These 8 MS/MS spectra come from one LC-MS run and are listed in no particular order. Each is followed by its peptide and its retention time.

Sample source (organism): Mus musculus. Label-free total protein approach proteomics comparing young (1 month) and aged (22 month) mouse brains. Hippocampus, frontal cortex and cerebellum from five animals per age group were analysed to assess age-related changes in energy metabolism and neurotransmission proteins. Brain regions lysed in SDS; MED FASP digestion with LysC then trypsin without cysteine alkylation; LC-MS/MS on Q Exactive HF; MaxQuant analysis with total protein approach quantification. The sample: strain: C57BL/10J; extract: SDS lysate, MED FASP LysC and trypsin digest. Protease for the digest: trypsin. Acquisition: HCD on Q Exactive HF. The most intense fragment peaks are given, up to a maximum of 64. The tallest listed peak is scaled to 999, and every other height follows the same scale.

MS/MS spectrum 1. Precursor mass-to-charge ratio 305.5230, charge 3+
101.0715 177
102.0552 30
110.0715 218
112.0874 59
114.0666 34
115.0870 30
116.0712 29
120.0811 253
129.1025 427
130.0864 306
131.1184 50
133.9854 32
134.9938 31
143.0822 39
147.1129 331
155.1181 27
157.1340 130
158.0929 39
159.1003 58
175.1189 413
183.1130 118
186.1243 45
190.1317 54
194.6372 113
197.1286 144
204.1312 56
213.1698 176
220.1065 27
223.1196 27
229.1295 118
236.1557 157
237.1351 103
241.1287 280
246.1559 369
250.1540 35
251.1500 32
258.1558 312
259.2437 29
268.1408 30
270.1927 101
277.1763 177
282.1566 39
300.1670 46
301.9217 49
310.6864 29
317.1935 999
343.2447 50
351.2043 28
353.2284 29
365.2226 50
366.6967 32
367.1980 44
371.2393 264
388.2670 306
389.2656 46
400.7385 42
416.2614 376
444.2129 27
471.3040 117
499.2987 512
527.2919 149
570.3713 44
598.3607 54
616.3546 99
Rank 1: TRLQVAAR
Certainty: firm, 99%
Also possible: none
Fragment annotation: 101.0715 immonium Q; 112.0874 immonium R-NH3; 115.0870 AA-CO internal; 143.0822 AA internal; 158.0929 y1-NH3; 159.1003 y3++; 175.1189 y1; 186.1243 b3++; 229.1295 y2-NH3; 241.1287 b2-NH3; 246.1559 y2; 250.1540 b4++; 258.1558 b2; 270.1927 RL internal; 300.1670 y3-NH3; 317.1935 y3; 343.2447 a3; 353.2284 b3-H2O; 371.2393 b3; 416.2614 y4; 471.3040 a4; 499.2987 b4; 527.2919 y5-NH3; 570.3713 a5; 598.3607 b5
RT: 21.3 min

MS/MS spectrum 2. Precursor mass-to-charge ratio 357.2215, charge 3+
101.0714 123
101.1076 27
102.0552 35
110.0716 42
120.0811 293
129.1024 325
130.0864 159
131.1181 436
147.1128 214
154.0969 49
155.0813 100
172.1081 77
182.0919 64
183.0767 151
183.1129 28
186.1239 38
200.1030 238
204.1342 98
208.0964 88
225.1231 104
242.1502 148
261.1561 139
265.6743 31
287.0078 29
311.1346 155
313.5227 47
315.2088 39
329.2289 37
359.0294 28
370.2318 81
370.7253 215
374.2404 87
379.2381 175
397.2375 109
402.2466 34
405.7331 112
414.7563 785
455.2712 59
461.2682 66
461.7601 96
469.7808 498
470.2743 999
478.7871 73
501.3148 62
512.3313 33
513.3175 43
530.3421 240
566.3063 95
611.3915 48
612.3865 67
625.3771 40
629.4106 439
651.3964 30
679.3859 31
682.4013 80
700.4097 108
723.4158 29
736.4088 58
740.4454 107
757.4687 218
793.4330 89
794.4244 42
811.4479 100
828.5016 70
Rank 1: LQAQVRIGGK
Certainty: firm, 99%
Also possible: none
Fragment annotation: 101.0714 immonium Q; 101.1076 immonium K; 129.1024 y1-H2O; 130.0864 y1-NH3; 147.1128 y1; 172.1081 QA-CO internal; 186.1239 y2-H2O; 200.1030 QA internal; 204.1342 y2; 225.1231 b2-NH3; 242.1502 b2; 261.1561 y3; 265.6743 y5++; 315.2088 y6++; 370.7253 y7-NH3++; 374.2404 y4; 379.2381 y7++; 414.7563 y8++; 455.2712 AQVR internal; 470.2743 y9-NH3++; 478.7871 y9++; 513.3175 y5-NH3; 530.3421 y5; 612.3865 y6-NH3; 629.4106 y6; 679.3859 b6-NH3; 740.4454 y7-NH3; 757.4687 y7; 828.5016 y8
RT: 33.6 min

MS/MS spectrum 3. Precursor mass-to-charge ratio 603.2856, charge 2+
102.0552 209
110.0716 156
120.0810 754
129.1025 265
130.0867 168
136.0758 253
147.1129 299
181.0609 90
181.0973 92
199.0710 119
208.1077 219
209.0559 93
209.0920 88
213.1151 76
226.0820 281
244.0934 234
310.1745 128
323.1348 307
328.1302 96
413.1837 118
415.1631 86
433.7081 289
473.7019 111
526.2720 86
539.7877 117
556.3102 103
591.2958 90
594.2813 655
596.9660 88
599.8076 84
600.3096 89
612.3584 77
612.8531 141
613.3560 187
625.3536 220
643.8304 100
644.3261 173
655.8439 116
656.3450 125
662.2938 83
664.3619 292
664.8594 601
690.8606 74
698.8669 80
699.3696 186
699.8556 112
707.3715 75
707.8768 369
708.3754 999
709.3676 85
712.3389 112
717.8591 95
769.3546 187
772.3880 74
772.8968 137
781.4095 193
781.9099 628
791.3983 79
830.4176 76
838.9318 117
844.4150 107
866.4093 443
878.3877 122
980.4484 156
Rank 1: QPNPGGELCYK
Certainty: firm, 99%
Also possible: none
Fragment annotation: 102.0552 immonium E; 129.1025 y1-H2O; 130.0867 y1-NH3; 136.0758 immonium Y; 147.1129 y1; 208.1077 b2-H2O; 209.0920 b2-NH3; 226.0820 GGE-H2O internal; 244.0934 GGE internal; 310.1745 y2; 323.1348 b3-NH3; 413.1837 y3; 433.7081 y8++; 526.2720 y4; 594.2813 parent-H2O++; 662.2938 b7-H2O; 712.3389 y6; 769.3546 y7; 866.4093 y8; 878.3877 b9-H2O; 980.4484 y9
RT: 44.1 min

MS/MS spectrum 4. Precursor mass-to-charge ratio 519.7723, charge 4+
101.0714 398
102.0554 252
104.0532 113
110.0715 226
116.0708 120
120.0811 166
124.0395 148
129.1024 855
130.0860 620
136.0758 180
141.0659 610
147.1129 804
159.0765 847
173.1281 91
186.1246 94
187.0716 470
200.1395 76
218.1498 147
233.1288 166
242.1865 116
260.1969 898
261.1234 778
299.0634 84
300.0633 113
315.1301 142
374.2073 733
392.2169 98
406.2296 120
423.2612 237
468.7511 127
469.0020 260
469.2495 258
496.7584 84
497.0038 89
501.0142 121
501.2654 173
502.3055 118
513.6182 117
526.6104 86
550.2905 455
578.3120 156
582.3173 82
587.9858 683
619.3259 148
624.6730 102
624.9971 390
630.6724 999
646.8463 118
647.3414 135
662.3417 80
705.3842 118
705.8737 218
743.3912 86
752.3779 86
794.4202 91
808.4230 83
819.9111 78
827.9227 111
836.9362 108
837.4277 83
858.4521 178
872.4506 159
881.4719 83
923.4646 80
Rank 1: GEQIAREHGIRFFETSAK
Certainty: firm, 99%
Also possible: none
Fragment annotation: 101.0714 immonium Q; 102.0554 immonium E; 110.0715 immonium H; 120.0811 immonium F; 129.1024 y1-H2O; 130.0860 y1-NH3; 147.1129 y1; 159.0765 a2; 187.0716 b2; 200.1395 y2-H2O; 218.1498 y2; 315.1301 b3; 406.2296 y4; 526.6104 y13+++; 550.2905 y14+++; 578.3120 y10++; 587.9858 y15+++; 630.6724 y16+++; 646.8463 y11++; 881.4719 y15++
RT: 48.9 min

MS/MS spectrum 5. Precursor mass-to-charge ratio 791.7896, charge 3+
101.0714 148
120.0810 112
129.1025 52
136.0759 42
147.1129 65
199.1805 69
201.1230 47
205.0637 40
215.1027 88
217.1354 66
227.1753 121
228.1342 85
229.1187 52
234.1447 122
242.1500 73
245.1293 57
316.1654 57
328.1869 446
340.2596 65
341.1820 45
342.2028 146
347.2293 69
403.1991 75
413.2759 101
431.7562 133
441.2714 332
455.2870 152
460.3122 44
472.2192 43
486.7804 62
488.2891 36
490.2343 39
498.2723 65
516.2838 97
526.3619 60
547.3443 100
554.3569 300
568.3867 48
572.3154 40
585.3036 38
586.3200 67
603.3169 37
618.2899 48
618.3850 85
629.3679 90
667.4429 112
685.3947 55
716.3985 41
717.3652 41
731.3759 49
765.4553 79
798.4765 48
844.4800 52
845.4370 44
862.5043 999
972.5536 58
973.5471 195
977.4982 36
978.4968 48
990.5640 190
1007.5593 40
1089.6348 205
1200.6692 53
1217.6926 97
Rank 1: VDLLIIMGTSLQVQPFASLISK
Certainty: firm, 99%
Also possible: none
Fragment annotation: 101.0714 immonium Q; 120.0810 immonium F; 129.1025 y1-H2O; 147.1129 y1; 199.1805 LL-CO internal; 201.1230 SL internal; 215.1027 b2; 217.1354 PF-CO internal; 227.1753 LL internal; 228.1342 QV internal; 229.1187 DL internal; 234.1447 y2; 242.1500 LQ internal; 245.1293 PF internal; 316.1654 PFA internal; 328.1869 b3; 340.2596 LLI internal; 342.2028 DLL internal; 347.2293 y3; 403.1991 IMGT internal; 413.2759 a4; 431.7562 y8++; 441.2714 b4; 455.2870 DLLI internal; 460.3122 y4; 486.7804 y9-H2O++; 516.2838 PFASL internal; 526.3619 a5; 547.3443 y5; 554.3569 b5; 618.3850 y6; 629.3679 PFASLI internal; 667.4429 b6; 765.4553 y7; 798.4765 b7; 862.5043 y8; 972.5536 y9-H2O; 973.5471 y9-NH3; 990.5640 y9; 1089.6348 y10; 1200.6692 y11-NH3; 1217.6926 y11
RT: 106.2 min

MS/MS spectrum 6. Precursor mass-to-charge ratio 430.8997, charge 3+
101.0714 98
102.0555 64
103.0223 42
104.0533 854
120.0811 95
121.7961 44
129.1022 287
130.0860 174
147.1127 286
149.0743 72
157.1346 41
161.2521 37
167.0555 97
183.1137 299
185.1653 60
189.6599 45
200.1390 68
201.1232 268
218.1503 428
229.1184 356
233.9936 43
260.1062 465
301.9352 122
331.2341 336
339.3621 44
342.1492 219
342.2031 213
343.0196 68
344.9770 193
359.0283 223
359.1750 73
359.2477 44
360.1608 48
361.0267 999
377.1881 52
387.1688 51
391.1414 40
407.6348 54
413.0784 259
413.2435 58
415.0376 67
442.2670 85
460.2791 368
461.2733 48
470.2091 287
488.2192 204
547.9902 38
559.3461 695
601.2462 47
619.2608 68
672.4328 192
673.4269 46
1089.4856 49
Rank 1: EVMQMLVELAK
Certainty: firm, 99%
Also possible: none
Fragment annotation: 101.0714 immonium Q; 102.0555 a1; 104.0533 immonium M; 129.1022 y1-H2O; 130.0860 y1-NH3; 147.1127 y1; 200.1390 y2-H2O; 201.1232 a2; 218.1503 y2; 229.1184 b2; 260.1062 MQ internal; 331.2341 y3; 342.1492 b3-H2O; 342.2031 LVE internal; 359.1750 VMQ internal; 360.1608 b3; 413.2435 VELA internal; 442.2670 y4-H2O; 460.2791 y4; 470.2091 b4-H2O; 488.2192 b4; 559.3461 y5; 601.2462 b5-H2O; 619.2608 b5; 672.4328 y6
RT: 102.5 min

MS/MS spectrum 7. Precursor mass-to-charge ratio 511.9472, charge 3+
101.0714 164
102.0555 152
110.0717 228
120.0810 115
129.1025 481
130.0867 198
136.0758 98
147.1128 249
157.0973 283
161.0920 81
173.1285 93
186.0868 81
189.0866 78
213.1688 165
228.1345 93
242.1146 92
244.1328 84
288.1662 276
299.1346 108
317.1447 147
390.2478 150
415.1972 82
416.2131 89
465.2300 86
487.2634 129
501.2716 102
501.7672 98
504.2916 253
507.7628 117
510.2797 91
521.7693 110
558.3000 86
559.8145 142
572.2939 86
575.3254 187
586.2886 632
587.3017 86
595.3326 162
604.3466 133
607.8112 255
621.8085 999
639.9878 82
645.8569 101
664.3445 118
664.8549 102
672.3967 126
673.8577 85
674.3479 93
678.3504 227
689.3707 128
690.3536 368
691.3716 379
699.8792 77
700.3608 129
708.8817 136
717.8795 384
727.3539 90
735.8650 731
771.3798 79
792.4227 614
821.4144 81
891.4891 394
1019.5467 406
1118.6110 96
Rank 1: VGSTAVQVTSAERTK
Certainty: firm, 99%
Also possible: none
Fragment annotation: 101.0714 immonium Q; 102.0555 immonium E; 129.1025 a2; 130.0867 y1-NH3; 147.1128 y1; 157.0973 b2; 244.1328 b3; 317.1447 GSTA internal; 416.2131 b5; 501.2716 y9-H2O++; 501.7672 y9-NH3++; 510.2797 y9++; 559.8145 y10++; 595.3326 y11++; 604.3466 y5; 645.8569 y12++; 674.3479 y6-NH3; 689.3707 y13++; 691.3716 y6; 708.8817 y14-H2O++; 717.8795 y14++; 792.4227 y7; 891.4891 y8; 1019.5467 y9; 1118.6110 y10
RT: 30.9 min

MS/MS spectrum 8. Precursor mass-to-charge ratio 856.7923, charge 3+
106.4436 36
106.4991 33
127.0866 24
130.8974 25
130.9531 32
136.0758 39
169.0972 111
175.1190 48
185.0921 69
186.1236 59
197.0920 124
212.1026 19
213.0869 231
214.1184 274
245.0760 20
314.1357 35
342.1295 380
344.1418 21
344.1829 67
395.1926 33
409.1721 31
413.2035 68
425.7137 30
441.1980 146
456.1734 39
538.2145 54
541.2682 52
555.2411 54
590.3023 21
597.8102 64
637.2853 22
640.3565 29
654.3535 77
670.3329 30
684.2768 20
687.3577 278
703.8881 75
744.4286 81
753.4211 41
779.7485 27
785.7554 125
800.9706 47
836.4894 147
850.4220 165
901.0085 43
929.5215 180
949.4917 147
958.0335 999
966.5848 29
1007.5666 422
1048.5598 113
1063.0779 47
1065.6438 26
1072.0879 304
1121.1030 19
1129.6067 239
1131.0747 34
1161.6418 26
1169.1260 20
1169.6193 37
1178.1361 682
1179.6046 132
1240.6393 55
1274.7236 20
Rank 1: VNPDEVGGEALGRLLVVYPWTQR
Certainty: firm, 99%
Also possible: none
Fragment annotation: 136.0758 immonium Y; 175.1190 y1; 185.0921 PD-CO internal; 186.1236 a2; 197.0920 b2-NH3; 212.1026 NP internal; 213.0869 PD internal; 214.1184 b2; 245.0760 DE internal; 342.1295 PDE internal; 344.1829 y5++; 409.1721 b4-NH3; 425.7137 y6++; 441.1980 PDEV internal; 456.1734 NPDE internal; 538.2145 b5-NH3; 555.2411 b5; 590.3023 y4; 637.2853 b6-NH3; 670.3329 y5-NH3; 687.3577 y5; 744.4286 y12++; 785.7554 y21+++; 800.9706 y13++; 836.4894 y14++; 850.4220 y6; 901.0085 y15++; 929.5215 y16++; 949.4917 y7; 958.0335 y17++; 1007.5666 y18++; 1048.5598 y8; 1063.0779 y19-H2O++; 1072.0879 y19++; 1129.6067 y20++; 1161.6418 y9; 1169.1260 y21-H2O++; 1169.6193 y21-NH3++; 1178.1361 y21++; 1274.7236 y10
RT: 104.7 min